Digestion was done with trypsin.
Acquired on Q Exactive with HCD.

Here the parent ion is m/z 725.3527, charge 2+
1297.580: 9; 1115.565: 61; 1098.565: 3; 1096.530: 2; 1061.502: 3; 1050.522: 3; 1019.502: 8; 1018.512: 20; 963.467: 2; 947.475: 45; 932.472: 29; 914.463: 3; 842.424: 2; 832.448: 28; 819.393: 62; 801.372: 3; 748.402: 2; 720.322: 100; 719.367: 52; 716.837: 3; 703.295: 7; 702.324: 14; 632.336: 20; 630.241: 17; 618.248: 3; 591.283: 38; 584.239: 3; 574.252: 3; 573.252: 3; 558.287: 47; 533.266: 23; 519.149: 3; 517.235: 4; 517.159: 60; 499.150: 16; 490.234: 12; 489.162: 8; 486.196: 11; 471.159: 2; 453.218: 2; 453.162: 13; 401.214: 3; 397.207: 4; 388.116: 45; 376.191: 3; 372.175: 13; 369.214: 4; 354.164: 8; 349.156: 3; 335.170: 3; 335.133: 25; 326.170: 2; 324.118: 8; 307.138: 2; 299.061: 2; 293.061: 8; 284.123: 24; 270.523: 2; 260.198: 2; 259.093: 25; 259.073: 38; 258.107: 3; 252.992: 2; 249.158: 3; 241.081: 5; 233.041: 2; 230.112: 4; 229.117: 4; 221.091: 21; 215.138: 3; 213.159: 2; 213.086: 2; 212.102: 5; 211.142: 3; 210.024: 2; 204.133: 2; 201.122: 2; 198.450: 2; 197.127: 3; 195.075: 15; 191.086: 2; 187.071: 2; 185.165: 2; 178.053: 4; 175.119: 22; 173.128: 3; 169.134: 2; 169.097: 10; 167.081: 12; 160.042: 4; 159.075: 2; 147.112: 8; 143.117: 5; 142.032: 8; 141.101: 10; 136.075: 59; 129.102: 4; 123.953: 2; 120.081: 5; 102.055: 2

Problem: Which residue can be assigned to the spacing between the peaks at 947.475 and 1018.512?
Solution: Measured gap 71.037 versus residue mass 71.037: a match to alanine (A).

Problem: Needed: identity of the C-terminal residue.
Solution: Arginine, symbol R.

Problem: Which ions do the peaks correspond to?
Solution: 175.119 -> y_1 +R | 533.266 -> y_4 +TQE | 632.336 -> y_5 +V | 719.367 -> y_6 +S | 832.448 -> y_7 +L | 947.475 -> y_8 +D | 1018.512 -> y_9 +A | 1115.565 -> y_10 +P | 558.287 -> y_10^2 | 221.091 -> b_2 +YG | 335.133 -> b_3 +N | 618.248 -> b_6 +PAD | 486.196 -> b_5-NH3 | 307.138 -> a_3 | 716.837 -> prec-NH3^2 | 284.123 -> int PAD | 397.207 -> int PADL | 102.055 -> imm(E) | 136.075 -> imm(Y)

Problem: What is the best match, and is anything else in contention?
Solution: YGNPADLSVTQER
Posterior probability: 0.99

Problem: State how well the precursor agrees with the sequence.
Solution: The expected m/z is 725.3521, making the error +0.9 ppm.